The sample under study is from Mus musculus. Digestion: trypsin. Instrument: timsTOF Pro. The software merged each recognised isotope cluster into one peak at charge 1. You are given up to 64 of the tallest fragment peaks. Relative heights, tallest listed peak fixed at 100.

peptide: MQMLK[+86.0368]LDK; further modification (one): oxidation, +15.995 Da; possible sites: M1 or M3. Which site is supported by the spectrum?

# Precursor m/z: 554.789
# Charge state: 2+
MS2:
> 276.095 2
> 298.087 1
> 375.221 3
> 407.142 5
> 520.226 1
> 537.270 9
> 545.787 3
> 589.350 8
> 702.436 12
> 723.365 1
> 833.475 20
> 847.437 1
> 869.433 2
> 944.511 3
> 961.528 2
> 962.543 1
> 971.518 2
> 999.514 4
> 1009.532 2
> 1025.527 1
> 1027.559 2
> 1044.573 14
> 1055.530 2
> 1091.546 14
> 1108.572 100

On the basis of y6 at 833.475 and y7 at 961.528, the site that fits is M1, not M3. The location is M1: M[+15.9949]QMLK[+86.0368]LDK.

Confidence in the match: 0.90
Peak identities: [(375.221, "y3"), (407.142, "b3"), (520.226, "b4"), (545.787, "p-H2O^2"), (589.350, "y4"), (702.436, "y5"), (833.475, "y6"), (847.437, "b6"), (944.511, "y7-NH3"), (961.528, "y7"), (1108.572, "p")]